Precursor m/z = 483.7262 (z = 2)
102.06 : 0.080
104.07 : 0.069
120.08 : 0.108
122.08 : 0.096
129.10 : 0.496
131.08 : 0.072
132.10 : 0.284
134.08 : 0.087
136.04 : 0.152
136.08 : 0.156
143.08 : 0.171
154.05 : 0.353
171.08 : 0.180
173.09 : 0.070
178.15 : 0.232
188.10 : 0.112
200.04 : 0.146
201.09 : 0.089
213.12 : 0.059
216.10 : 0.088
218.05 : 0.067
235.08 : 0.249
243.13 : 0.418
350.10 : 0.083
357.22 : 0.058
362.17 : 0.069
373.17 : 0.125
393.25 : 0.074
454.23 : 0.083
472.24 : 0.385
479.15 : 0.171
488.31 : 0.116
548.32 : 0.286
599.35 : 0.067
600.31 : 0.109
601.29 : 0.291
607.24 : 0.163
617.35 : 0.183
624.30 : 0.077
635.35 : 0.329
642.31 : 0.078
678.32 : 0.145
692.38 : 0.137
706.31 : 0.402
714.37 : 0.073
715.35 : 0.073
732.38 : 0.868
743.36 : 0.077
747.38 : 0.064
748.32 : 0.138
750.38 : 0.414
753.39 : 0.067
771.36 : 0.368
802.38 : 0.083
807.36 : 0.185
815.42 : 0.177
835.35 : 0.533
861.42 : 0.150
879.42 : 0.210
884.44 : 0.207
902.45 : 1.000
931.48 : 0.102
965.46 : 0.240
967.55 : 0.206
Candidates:
#1 SM[+15.9949]DEKVEL | very high, 99%
Monoisotopic mass: 965.4376 Da
Error: +0.3 ppm
Bond coverage: 7 of 7
From protein: Cytochrome c oxidase subunit 4 isoform 1, mitochondrial (COX4I1, P13073)
Position in protein: 74-81
Observed mass: 965.438 Da
Fragment ions: 132.10 y1; 488.31 y4; 617.35 y5; 732.38 y6; 879.42 y7; 235.08 b2; 350.10 b3; 479.15 b4; 607.24 b5; 706.31 b6; 835.35 b7; 243.13 y2-H2O; 599.35 y5-H2O; 714.37 y6-H2O; 815.42 y7-CH4SO; 171.08 b2-CH4SO; 642.31 b6-CH4SO; 771.36 b7-CH4SO; 678.32 a6; 807.36 a7; 357.22 int(EKV); 373.17 int(DEK); 472.24 int(DEKV); 102.06 immonium E

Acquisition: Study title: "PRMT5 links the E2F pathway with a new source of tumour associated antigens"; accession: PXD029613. Taxon: Homo sapiens. Sample details: strain: HCT116; material: colon cancer cells. Protease digestion: not performed. Instrument = Orbitrap Fusion Lumos.